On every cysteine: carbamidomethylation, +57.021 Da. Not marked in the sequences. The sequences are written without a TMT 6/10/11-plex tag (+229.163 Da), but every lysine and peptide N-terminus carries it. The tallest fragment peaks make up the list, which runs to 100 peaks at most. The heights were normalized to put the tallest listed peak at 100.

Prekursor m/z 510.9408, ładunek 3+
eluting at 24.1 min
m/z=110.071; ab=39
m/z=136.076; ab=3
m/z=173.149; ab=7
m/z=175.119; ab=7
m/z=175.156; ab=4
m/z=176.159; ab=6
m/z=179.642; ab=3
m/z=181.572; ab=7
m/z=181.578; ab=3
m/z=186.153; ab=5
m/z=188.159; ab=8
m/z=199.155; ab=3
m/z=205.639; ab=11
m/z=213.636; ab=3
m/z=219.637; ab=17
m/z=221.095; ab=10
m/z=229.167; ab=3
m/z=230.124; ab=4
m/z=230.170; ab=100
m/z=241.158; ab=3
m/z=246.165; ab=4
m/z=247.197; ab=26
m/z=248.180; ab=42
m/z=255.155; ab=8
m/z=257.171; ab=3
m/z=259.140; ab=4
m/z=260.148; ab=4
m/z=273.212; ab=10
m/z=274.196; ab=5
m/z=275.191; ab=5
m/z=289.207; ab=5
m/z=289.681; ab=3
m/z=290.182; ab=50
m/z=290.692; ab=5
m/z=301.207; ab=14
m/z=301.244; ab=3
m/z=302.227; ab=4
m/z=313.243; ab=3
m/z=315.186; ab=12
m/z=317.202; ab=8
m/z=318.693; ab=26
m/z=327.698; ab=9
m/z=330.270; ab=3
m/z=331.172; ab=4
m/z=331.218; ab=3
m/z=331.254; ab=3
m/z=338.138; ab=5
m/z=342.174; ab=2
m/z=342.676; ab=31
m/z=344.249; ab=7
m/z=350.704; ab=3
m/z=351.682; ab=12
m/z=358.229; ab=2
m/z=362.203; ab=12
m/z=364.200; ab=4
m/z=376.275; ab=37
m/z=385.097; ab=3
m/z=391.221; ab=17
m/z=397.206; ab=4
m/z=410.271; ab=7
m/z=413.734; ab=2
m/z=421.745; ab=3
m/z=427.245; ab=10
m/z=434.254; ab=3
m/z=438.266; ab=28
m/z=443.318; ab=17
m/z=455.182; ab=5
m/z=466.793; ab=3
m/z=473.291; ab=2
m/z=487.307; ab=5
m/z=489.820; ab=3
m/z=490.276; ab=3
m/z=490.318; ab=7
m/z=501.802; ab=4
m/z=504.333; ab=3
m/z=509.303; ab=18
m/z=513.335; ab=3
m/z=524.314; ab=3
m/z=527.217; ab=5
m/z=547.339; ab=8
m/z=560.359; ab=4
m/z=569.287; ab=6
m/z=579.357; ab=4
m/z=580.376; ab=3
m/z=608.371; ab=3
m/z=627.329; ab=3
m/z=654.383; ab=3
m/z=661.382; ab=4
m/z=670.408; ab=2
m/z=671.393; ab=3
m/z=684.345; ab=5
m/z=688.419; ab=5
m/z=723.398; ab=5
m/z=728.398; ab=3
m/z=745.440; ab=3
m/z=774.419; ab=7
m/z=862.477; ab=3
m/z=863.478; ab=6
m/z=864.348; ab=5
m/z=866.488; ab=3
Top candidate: AHAVDM(ox)NGNK
Conf.: very strong
PTMs: oxidation on M6
Precursor mass error: -1.3 ppm
Explained intensity: 37%
Bond coverage: 9 of 9
Protein: Cadherin-4 (Cdh4, P39038)
Observed mass: 1529.801 Da
Peak labels: 110.071 immonium H, 219.637 b2++, 230.170 whole tag, 255.155 b3++, 273.212 a1, 301.207 b1, 362.203 b5++, 376.275 y1, 410.271 a2, 438.266 b2, 473.291 y2-NH3, 490.318 y2, 509.303 b3, 547.339 y3, 580.376 a4, 608.371 b4, 661.382 y4, 723.398 b5

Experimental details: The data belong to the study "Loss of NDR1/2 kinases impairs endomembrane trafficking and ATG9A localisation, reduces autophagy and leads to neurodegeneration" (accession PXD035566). Species sampled: Mus musculus. The sample: strain: C57BL/6J background; material: hippocampus; time: postnatal day 20; extract: total proteome (phospho-enrichment flow-through), high-pH reversed-phase fraction; tmt mix: 5 control and 5 Ndr1/2 double knockout hippocampi; fraction: high-pH fraction 4. Cleavage enzyme: trypsin. Mass spectrometer: Orbitrap Eclipse. Fragmentation method: HCD.